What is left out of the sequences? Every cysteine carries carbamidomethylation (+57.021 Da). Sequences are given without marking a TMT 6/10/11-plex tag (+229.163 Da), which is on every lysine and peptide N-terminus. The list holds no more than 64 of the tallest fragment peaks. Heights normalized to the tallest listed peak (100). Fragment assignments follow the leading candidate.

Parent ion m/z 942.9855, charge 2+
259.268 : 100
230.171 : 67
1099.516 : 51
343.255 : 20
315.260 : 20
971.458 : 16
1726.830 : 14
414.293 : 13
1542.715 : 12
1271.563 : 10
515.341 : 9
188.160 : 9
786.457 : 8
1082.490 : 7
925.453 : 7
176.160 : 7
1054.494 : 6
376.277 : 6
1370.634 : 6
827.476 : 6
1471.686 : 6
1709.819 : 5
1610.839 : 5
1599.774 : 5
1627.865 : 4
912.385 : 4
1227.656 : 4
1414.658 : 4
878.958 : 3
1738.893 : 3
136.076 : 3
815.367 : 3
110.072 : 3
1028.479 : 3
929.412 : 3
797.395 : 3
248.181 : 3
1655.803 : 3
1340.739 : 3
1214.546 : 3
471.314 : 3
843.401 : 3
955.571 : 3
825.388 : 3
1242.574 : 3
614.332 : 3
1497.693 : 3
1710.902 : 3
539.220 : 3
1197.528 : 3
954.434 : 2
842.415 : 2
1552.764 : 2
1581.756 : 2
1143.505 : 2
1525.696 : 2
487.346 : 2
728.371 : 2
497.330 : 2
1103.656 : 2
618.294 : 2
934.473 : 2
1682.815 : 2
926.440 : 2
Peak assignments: -
Sequences that fit: none found

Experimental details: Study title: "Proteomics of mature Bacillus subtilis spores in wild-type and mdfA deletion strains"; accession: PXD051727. Taxon: Bacillus subtilis PY79. Recorded for this sample: strain: PY79; material: mature spores; extract: high pH reversed-phase peptide fraction; fraction: 4. Proteolysis was carried out with trypsin. The instrument in this experiment was Orbitrap Fusion.